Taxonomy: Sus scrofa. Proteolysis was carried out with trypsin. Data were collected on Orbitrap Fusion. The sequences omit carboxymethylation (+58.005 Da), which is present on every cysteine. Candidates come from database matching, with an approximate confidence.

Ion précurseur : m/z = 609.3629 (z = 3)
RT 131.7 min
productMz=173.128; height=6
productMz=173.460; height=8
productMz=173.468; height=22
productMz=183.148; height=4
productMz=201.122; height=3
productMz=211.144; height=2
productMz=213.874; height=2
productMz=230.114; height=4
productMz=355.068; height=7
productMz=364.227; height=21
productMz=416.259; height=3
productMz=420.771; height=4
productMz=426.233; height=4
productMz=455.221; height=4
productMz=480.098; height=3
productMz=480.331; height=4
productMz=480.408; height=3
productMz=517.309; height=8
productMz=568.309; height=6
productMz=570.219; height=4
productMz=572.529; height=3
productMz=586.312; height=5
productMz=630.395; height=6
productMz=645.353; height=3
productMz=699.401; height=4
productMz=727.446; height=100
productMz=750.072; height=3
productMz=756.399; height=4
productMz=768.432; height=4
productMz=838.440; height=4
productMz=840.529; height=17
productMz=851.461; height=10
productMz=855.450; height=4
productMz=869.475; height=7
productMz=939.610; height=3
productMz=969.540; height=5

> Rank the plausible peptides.
LSLSNAISTVLPLTQLR 0.99

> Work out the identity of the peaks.
173.128 [a2], 183.148 [LP-CO internal], 201.122 [b2], 211.144 [LP internal], 230.114 [TQ internal], 364.227 [y6²⁺], 416.259 [y3], 420.771 [y7²⁺], 517.309 [y4], 568.309 [b6-H2O], 586.312 [b6], 630.395 [y5], 699.401 [b7], 727.446 [y6], 768.432 [b8-H2O], 840.529 [y7], 869.475 [b9-H2O], 939.610 [y8], 969.540 [b10-NH3]

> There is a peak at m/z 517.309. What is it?
Assignment for m/z 517.309: y4, i.e. the last 4 residues (TQLR), charge 1+.

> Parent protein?
Cytoplasmic dynein 1 heavy chain 1 (A0A480ITF4), residues 4595 to 4611 (shared; other genes: 15).

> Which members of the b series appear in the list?
b2, b6 and b7.

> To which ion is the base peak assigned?
You are looking at y6 at m/z 727.446, which corresponds to the last 6 residues (PLTQLR), charge 1+.